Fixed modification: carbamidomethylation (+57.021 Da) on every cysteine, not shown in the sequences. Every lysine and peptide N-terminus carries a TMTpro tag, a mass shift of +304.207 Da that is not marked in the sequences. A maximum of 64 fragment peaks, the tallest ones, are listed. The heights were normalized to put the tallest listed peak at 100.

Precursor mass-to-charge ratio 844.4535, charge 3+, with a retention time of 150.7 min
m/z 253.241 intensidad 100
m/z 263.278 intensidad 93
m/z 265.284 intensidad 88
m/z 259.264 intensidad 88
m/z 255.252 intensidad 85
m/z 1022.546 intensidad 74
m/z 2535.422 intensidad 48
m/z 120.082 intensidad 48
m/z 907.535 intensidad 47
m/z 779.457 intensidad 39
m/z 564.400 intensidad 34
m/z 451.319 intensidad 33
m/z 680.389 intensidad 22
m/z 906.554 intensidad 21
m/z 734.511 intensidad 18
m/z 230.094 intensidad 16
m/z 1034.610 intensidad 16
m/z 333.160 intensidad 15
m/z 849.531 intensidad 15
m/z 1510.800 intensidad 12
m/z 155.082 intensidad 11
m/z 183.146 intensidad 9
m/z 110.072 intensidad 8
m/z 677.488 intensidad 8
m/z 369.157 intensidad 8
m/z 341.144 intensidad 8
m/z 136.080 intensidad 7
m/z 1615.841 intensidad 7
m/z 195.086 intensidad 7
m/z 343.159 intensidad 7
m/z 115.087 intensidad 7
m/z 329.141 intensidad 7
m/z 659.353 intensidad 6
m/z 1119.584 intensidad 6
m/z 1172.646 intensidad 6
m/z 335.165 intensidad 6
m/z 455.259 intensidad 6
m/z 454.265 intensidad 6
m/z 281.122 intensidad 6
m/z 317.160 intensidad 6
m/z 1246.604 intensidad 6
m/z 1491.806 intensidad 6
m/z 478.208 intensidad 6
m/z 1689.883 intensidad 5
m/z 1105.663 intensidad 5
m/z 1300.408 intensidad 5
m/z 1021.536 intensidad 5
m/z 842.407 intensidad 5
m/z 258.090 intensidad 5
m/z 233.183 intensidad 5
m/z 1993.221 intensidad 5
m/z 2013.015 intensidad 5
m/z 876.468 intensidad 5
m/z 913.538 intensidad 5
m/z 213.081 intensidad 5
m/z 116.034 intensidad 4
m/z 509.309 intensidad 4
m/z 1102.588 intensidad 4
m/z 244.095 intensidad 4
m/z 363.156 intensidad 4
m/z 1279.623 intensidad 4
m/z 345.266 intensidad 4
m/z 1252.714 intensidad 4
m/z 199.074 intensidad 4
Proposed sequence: LDFVQDPCFAQGDGLIK
Est. probability: 0.99
Molecular formula: C102[13C]14H181N23[15N]4O33S
Monoisotopic mass: 2530.3387 Da
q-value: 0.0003
Peak labels: 120.082 -> imm. F | 341.144 -> int QDP | 343.159 -> int VQD | 451.319 -> y(1) | 564.400 -> y(2) | 677.488 -> y(3) | 680.389 -> b(3) | 734.511 -> y(4) | 779.457 -> b(4) | 849.531 -> y(5) | 906.554 -> y(6) | 1022.546 -> b(6) | 1034.610 -> y(7) | 1119.584 -> b(7) | 1252.714 -> y(9) | 1279.623 -> b(8)

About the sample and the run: Derived from Cricetulus griseus. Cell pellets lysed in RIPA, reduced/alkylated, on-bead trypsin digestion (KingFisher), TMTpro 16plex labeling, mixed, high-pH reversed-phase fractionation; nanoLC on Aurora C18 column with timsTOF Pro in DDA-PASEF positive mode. Sample conditions: run type: fraction series; strain: CHO-K1 GS; material: cells; extract: tryptic peptides, high pH reversed-phase fraction; fraction: fraction 3. Digestion protease: trypsin. The instrument was timsTOF Pro.